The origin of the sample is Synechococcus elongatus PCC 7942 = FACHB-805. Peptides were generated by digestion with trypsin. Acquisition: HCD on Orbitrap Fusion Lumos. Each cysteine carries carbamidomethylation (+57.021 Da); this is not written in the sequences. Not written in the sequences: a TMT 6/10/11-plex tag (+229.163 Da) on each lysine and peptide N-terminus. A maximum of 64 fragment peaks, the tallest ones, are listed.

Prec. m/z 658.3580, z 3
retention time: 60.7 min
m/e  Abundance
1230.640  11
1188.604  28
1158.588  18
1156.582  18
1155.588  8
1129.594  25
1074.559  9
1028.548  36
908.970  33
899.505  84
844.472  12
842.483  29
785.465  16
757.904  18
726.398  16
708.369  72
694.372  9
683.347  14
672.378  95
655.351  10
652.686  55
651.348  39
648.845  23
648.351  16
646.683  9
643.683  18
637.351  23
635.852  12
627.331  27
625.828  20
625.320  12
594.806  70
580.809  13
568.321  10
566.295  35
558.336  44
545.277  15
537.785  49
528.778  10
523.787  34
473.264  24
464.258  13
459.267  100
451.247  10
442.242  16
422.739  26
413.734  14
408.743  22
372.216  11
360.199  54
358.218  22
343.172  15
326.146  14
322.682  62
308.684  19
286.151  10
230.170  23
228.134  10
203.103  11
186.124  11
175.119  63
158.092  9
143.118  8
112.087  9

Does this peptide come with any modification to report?
No, none.

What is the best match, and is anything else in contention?
REEVTTEGGLNVVGQR (almost certain)

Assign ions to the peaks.
175.119 = y1, 360.199 = y3, 459.267 = y4, 558.336 = y5, 672.378 = y6, 785.465 = y7, 842.483 = y8, 899.505 = y9, 1028.548 = y10, 1129.594 = y11, 1230.640 = y12, 322.682 = b3²⁺, 372.216 = b4²⁺, 844.472 = b5, 422.739 = b5²⁺, 473.264 = b6²⁺, 1074.559 = b7, 537.785 = b7²⁺, 566.295 = b8²⁺, 1188.604 = b9, 594.806 = b9²⁺, 651.348 = b10²⁺, 708.369 = b11²⁺, 757.904 = b12²⁺, 158.092 = y1-NH3, 286.151 = y2-NH3, 343.172 = y3-NH3, 442.242 = y4-NH3, 655.351 = y6-NH3, 627.331 = b3-NH3, 726.398 = b4-NH3, 413.734 = b5-H2O²⁺, 464.258 = b6-H2O²⁺, 528.778 = b7-H2O²⁺, 652.686 = precursor-NH3³⁺, 203.103 = internal TT, 228.134 = internal LN, 112.087 = imm R-NH3, 230.170 = whole tag